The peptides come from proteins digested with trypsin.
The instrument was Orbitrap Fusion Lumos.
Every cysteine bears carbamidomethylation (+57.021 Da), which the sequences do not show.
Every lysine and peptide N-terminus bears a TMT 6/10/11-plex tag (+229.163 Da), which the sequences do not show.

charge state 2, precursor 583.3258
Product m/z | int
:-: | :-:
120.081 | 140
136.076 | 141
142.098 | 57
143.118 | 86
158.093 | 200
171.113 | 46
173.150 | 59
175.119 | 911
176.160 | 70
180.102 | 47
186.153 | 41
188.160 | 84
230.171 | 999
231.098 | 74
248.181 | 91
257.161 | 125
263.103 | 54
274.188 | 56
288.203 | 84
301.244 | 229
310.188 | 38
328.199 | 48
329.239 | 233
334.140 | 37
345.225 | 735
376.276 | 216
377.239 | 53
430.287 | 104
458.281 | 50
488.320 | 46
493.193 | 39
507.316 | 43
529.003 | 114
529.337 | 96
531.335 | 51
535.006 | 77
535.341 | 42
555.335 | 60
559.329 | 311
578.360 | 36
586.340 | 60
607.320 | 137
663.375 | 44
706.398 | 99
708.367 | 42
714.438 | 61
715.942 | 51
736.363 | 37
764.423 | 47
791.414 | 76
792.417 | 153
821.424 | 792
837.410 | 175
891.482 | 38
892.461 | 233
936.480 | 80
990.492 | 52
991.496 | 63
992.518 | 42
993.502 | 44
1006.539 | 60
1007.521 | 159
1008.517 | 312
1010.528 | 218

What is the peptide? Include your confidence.
VTEFDAVR (prob. 99%)

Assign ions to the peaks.
230.171 is intact tag, 175.119 is y_1, 821.424 is b_5, 345.225 is y_3, 559.329 is b_3, 329.239 is b_1, 892.461 is b_6, 301.244 is a_1, 158.093 is y_1-NH3, 837.410 is y_7, 120.081 is imm. F, 607.320 is y_5, 257.161 is y_2-NH3, 430.287 is b_2, 706.398 is b_4, 143.118 is internal AV-CO, 231.098 is internal TE, 274.188 is y_2, 263.103 is internal FD, 531.335 is a_3, 328.199 is y_3-NH3, 171.113 is internal AV, 493.193 is internal TEFD, 736.363 is y_6, 334.140 is internal FDA

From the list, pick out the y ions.
y1, y2, y3, y5, y6 and y7.

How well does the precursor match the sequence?
The m/z should be 583.3244 in theory, so the error is +2.5 ppm.